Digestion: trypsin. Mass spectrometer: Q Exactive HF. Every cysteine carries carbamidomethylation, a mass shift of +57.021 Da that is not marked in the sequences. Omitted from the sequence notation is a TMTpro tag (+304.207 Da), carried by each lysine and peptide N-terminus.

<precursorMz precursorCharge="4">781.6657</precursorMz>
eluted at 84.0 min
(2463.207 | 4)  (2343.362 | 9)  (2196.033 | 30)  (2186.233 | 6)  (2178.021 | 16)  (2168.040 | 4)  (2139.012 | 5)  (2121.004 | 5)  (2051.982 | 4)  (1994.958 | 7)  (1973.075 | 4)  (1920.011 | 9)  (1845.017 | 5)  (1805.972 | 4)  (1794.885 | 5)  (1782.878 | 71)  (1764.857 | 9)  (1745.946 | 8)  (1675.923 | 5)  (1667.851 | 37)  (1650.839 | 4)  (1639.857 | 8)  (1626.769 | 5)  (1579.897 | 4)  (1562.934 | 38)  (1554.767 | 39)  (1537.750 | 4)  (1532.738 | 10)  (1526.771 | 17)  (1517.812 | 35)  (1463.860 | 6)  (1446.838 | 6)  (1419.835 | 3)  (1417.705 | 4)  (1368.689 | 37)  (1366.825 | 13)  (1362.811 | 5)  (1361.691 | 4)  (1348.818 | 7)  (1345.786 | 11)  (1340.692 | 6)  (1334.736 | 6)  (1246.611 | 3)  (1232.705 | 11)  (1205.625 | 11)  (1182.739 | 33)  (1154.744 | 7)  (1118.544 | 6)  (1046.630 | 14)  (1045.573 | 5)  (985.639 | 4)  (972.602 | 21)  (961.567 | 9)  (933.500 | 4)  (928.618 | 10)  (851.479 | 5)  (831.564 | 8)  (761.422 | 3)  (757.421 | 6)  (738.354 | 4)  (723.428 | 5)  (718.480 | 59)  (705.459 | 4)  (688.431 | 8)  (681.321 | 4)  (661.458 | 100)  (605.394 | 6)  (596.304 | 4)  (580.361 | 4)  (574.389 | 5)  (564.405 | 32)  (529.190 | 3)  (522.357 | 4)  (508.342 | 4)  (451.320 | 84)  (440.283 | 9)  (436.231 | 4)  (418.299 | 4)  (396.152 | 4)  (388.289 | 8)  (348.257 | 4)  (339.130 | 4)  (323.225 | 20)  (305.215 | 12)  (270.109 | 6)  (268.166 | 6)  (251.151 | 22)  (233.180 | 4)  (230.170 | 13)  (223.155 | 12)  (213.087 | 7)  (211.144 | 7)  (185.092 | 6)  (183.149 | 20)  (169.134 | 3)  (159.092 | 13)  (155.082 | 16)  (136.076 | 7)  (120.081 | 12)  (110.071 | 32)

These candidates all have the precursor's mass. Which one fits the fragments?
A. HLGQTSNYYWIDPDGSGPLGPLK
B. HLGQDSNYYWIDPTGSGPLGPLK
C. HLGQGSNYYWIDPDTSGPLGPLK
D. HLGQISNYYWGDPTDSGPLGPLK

Option: A; peptide: HLGQTSNYYWIDPDGSGPLGPLK. b and y ions matched to peaks: 17 for A, 12 for B, 11 for C and 11 for D.

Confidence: near certain
Interpreted peaks: 110.071 -> imm. H | 136.076 -> imm. Y | 155.082 -> int(GP) | 159.092 -> imm. W | 183.149 -> int(PL-CO) | 185.092 -> int(DP-CO) | 211.144 -> int(PL) | 213.087 -> int(DP) | 268.166 -> int(GPL) | 270.109 -> int(PDG) | 305.215 -> intact tag | 451.320 -> y1 | 564.405 -> y2 | 661.458 -> y3 | 718.480 -> y4 | 831.564 -> y5 | 928.618 -> y6 | 985.639 -> y7 | 1205.625 -> b8 | 1340.692 -> a9 | 1368.689 -> b9 | 1526.771 -> a10 | 1537.750 -> b10-NH3 | 1554.767 -> b10 | 1639.857 -> a11 | 1650.839 -> b11-NH3 | 1667.851 -> b11 | 1764.857 -> b12-H2O | 1782.878 -> b12 | 1994.958 -> b14 | 2051.982 -> b15 | 2121.004 -> b16-H2O | 2139.012 -> b16 | 2168.040 -> a17 | 2178.021 -> b17-H2O | 2196.033 -> b17 | 2463.207 -> b20